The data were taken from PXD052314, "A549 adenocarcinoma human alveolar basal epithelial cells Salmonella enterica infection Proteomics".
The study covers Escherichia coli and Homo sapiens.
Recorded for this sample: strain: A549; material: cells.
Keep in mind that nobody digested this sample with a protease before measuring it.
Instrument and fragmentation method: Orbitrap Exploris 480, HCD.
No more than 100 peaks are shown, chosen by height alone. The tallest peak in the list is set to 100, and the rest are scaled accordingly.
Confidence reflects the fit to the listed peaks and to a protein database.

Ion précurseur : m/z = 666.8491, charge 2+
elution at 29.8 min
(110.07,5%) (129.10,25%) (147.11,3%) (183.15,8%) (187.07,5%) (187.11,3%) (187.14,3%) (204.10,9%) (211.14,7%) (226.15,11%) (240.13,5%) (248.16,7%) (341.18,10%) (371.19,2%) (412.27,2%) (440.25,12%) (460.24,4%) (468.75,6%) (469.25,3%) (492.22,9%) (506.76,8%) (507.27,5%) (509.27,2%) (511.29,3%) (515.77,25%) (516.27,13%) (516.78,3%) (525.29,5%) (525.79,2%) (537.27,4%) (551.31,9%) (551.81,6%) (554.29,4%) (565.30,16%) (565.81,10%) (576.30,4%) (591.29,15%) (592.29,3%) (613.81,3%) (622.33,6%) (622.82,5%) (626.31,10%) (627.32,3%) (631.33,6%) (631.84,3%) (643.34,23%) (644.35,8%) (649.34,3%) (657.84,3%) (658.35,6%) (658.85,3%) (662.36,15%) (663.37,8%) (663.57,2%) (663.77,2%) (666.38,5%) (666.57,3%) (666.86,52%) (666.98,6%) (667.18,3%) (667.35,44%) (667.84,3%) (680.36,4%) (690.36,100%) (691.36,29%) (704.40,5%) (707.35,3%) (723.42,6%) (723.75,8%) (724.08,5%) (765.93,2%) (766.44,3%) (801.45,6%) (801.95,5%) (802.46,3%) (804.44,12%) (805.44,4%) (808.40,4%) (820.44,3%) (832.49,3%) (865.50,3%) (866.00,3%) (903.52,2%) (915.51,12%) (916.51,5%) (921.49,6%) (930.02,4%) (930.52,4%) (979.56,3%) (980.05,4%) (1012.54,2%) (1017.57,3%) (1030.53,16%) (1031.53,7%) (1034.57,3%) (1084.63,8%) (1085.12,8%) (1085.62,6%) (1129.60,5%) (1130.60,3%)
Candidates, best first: {"YRGDVVPKDVNA": "very strong"}
Mods: none
Elemental formula: C58H93N17O19
Calculated mass: 1331.6834 Da
Error: +0.2 ppm
Intensity explained: 51%
Bonds covered: 7 of 11
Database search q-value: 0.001
Neutral mass: 1331.684 Da
Order not shown by the fragments: Y1-D4, P7-K8
Assignments: 690.36 [b6], 691.36 [b6+i], 515.77 [b9^2], 643.34 [y6], 1030.53 [b9], 565.30 [b10^2], 591.29 [b5], 662.36 [a6], 516.27 [b9^2+i], 440.25 [int(VPKD)], 915.51 [b8], 226.15 [int(PK)], 565.81 [b10^2+i], 341.18 [int(PKD)], 626.31 [y6-NH3], 492.22 [b4], 204.10 [y2], 644.35 [y6+i], 506.76 [b9-H2O^2], 663.37 [a6+i], 1031.53 [b9+i], 622.33 [b11^2], 1129.60 [b10], 507.27 [b9-H2O^2+i], 916.51 [b8+i], 622.82 [b11^2+i], 187.07 [y2-NH3], 554.29 [int(PKDVN)], 592.29 [b5+i], 1130.60 [b10+i], 516.78 [b9^2+2i], 627.32 [y6-NH3+i], 657.84 [prec-H2O^2], 613.81 [b11-NH3^2], 371.19 [int(GDVV)]